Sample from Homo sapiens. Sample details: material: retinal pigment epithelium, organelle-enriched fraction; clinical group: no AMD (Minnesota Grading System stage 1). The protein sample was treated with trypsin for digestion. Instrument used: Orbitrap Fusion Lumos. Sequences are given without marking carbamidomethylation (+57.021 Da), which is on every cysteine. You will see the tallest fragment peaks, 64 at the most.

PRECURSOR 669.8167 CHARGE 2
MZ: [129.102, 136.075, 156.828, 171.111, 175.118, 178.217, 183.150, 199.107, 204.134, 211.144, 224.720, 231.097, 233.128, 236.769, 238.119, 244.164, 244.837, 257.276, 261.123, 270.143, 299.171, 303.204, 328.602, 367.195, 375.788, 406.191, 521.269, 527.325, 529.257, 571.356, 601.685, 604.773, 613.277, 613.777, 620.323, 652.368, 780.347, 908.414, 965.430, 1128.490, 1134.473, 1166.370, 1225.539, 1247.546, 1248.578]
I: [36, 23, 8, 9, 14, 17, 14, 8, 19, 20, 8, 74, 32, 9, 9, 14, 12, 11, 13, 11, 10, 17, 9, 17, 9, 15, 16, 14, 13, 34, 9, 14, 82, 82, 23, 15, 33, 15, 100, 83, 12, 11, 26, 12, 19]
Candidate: IPYGQCTIACR
Posterior probability: 99%
Calculated monoisotopic mass: 1337.6220 Da
Error: -2.4 ppm
Share of listed intensity explained: 56%
Protein: Signal peptide peptidase-like 2A (SPPL2A, Q8TCT8)
Position in protein: 271-281
Observed mass: 1337.619 Da
Residues the ladder does not order: T7-I8, A9-C10
Identified fragments: Y immonium at 136.075, y1 at 175.118, a2 at 183.150, b2 at 211.144, int(PY-CO) at 233.128, int(PY) at 261.123, y3 at 406.191, y10-NH3++ at 604.773, y10++ at 613.277, y10++ isotope at 613.777, y5 at 620.323, y6 at 780.347, y7 at 908.414, y8 at 965.430, y9 at 1128.490, y10 at 1225.539